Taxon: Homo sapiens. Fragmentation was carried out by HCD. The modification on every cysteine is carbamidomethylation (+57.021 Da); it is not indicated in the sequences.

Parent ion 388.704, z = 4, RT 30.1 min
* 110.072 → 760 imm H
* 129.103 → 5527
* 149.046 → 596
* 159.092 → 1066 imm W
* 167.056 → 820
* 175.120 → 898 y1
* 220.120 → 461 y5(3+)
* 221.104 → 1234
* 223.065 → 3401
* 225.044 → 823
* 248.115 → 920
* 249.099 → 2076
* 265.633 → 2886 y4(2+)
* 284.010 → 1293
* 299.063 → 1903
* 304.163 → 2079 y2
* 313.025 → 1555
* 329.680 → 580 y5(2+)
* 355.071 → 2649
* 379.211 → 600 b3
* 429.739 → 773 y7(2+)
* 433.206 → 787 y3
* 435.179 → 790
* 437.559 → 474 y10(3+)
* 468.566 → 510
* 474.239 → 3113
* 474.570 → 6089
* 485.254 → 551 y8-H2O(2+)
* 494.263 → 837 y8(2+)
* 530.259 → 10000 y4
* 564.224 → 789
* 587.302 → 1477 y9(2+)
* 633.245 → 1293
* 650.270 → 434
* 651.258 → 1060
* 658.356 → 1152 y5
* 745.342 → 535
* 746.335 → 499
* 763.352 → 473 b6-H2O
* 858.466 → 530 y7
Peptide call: IQHWESLKPEER
ID confidence: 0.99
Protein match: Ribonucleoside-diphosphate reductase subunit M2 (RRM2, P31350)
Position in protein: 113-124
Species: Homo sapiens
Precursor neutral mass: 1550.787 Da
Order not shown by the fragments: I1-Q2, S6-L7